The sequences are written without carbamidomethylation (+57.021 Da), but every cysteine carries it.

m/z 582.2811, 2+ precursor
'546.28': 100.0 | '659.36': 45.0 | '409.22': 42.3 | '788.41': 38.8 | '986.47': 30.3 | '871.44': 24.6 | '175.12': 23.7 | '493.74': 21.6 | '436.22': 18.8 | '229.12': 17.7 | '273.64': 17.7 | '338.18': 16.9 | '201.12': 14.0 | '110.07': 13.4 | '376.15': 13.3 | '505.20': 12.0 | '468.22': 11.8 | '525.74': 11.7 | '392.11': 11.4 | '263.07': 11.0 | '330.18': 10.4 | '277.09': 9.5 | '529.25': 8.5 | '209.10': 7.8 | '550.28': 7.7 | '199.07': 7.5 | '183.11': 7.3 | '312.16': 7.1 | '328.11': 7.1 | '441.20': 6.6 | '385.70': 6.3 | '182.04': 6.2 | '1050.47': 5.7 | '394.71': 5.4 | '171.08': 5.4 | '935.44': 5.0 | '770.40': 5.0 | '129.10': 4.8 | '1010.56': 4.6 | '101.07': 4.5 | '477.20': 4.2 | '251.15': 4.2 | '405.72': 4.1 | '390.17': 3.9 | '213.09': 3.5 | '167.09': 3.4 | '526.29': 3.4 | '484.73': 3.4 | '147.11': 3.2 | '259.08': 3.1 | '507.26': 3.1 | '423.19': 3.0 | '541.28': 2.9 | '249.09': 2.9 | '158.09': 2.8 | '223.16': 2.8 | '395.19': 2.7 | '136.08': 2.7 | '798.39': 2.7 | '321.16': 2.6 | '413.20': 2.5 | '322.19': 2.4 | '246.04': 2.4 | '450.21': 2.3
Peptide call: LDM(ox)EIHAYR (very high, 99%)
Modified residues: oxidation on M3; Elemental formula: C50H78N14O16S; Matched intensity: 87%; Species: Homo sapiens; Precursor neutral mass: 1162.548 Da
Assignments:
immonium H	110.07
immonium Y	136.08
y1-NH3	158.09
y1	175.12
a2	201.12
int HA	209.10
int IH-CO	223.16
b2	229.12
int M(ox)E-CO	249.09
int IH	251.15
int M(ox)E-H2O	259.08
int DM(ox)	263.07
y4^2+	273.64
int M(ox)E	277.09
b3-CH4SO	312.16
y2-NH3	321.16
int IHA	322.19
y5^2+	330.18
y2	338.18
b3	376.15
y6-H2O^2+	385.70
int M(ox)EI	390.17
int DM(ox)E	392.11
y6^2+	394.71
y3	409.22
y7-CH4SO^2+	436.22
b4-CH4SO	441.20
y7^2+	468.22
a4	477.20
y8-CH4SO^2+	493.74
b4	505.20
y8^2+	525.74
y4-NH3	529.25
y4	546.28
precursor-CH4SO^2+	550.28
y5	659.36
y6-H2O	770.40
y6	788.41
y7-CH4SO	871.44
y7	935.44
y8-CH4SO	986.47
y8	1050.47

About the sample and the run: The sample under study is from Homo sapiens. Sample details: clinical group: histologically normal; time: adult; material: kidney; extract: basic reversed-phase peptide fractionation; method: basic reversed-phase fractionation, LTQ Orbitrap Velos; fraction: 05. Fragmentation: HCD.